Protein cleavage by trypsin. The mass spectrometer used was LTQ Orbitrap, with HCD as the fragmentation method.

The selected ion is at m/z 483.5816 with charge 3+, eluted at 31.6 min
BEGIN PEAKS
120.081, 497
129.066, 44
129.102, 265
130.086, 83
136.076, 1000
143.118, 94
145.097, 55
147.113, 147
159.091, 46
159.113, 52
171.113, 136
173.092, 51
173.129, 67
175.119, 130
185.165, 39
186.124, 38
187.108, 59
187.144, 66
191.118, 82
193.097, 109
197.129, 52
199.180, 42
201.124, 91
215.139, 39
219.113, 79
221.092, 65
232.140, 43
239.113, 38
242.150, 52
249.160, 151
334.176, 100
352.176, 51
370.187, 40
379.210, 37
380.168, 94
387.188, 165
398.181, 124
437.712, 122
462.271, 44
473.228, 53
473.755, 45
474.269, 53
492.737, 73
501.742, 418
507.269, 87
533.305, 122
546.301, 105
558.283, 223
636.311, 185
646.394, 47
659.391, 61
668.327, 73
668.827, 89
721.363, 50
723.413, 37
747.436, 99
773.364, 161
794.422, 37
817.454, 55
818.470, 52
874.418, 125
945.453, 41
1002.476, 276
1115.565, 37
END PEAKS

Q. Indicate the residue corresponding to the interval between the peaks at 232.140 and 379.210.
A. That is a gap of 147.070, so it matches phenylalanine (F) (residue mass 147.068).

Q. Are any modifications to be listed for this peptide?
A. No, none to report.

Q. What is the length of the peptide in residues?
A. Number of residues: 13.

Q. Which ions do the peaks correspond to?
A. 120.081 immonium F, 129.066 internal GA, 136.076 immonium Y, 143.118 a2, 145.097 internal AT-CO, 171.113 b2, 173.092 internal AT, 175.119 y1, 193.097 internal GY-CO, 221.092 internal GY, 232.140 y2, 239.113 internal TH, 242.150 internal IGA, 334.176 b3, 379.210 y3, 387.188 y6++, 437.712 y7++, 473.228 y8++, 492.737 y9-H2O++, 501.742 y9++, 507.269 y4, 558.283 y10++, 636.311 y5, 668.327 y12++, 668.827 y12++ iso1, 773.364 y6, 874.418 y7, 945.453 y8, 1002.476 y9, 1115.565 y10

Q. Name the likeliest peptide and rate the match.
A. LGYIGATHEQFGR (confidence 99%)